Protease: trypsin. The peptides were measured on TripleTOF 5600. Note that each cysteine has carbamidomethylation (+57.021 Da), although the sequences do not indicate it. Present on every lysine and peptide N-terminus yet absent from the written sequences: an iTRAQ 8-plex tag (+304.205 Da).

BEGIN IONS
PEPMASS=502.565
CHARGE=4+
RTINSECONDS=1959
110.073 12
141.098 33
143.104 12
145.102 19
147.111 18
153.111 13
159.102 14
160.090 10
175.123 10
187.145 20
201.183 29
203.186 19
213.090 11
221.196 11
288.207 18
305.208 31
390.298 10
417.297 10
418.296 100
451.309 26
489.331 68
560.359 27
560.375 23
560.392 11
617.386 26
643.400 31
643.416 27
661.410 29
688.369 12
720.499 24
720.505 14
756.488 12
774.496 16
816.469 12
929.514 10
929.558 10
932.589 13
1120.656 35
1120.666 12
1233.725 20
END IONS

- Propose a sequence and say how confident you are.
  IAATILTSPDLRK [99%]

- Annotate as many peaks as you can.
  418.296: b1 | 489.331: b2 | 643.400: b4-H2O | 661.410: b4 | 617.386: y8++ | 560.375: b3 | 1233.725: y8 | 774.496: b5 | 720.505: y3 | 932.589: y5 | 756.488: b5-H2O | 1120.666: y7 | 390.298: a1

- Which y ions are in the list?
  y3, y5, y7 and y8.

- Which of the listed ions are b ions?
  b1, b2, b3, b4 and b5.

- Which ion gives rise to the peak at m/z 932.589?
  Identity of m/z 932.589: y5 - the last 5 residues (PDLRK), charge 1+.

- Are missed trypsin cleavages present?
  The peptide has 1, after R12.